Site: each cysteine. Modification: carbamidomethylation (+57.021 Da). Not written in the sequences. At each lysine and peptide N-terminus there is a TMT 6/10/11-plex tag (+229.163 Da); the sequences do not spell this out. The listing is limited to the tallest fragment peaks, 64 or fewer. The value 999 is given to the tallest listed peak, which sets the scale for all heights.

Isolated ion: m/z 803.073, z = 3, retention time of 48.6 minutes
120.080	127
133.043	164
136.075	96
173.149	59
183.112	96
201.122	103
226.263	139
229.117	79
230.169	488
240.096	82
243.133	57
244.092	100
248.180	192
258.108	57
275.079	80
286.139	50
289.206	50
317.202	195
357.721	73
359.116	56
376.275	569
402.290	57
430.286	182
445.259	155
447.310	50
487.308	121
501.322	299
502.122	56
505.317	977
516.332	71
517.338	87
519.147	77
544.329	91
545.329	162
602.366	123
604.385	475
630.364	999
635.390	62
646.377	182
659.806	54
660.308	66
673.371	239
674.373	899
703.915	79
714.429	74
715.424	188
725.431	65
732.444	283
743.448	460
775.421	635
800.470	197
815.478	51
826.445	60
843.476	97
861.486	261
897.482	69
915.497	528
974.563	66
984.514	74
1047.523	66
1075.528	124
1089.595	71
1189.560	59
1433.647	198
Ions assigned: [(133.04, "imm C(cam)"), (201.12, "int(DL-CO)"), (229.12, "int(DL)"), (230.17, "cleaved tag"), (240.10, "int(EQ-H2O)"), (243.13, "int(EL)"), (244.09, "int(NE)"), (258.11, "int(EQ)"), (275.08, "int(CN)"), (286.14, "int(LGD)"), (289.21, "a1+"), (317.20, "b1+"), (357.72, "y4-H2O++"), (359.12, "int(NED)"), (376.28, "y1+"), (402.29, "a2+"), (430.29, "b2+"), (487.31, "y2-H2O+"), (501.32, "b3+"), (505.32, "y2+"), (519.15, "int(DCNE)"), (602.37, "a4+"), (604.39, "y3+"), (630.36, "b4+"), (714.43, "y4-H2O+"), (715.42, "y4-NH3+"), (725.43, "b5-H2O+"), (732.44, "y4+"), (743.45, "b5+"), (800.47, "b6+"), (843.48, "y5-H2O+"), (861.49, "y5+"), (897.48, "b7-H2O+"), (915.50, "b7+"), (974.56, "y6+"), (1075.53, "b8+"), (1089.60, "y7+"), (1189.56, "b9+"), (1433.65, "b11+")]
Hits:
#1 SLAELGDCNEDLEQVEK | 99%
PTMs: only the fixed ones; Chemical formula: C95[13C]8H169N23[15N]2O38S; Explained intensity: 68%; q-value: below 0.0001; Organism: Homo sapiens; Residues whose order the peaks leave open: none

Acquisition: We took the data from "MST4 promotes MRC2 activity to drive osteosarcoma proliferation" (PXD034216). The analysed material came from Homo sapiens. The sample: strain: SaOS-2; material: osteosarcoma cells; tmt mix: MST4 overexpression and empty vector control, three replicates each. Proteins were subjected to digestion with trypsin. Data were collected with HCD fragmentation on Orbitrap Fusion.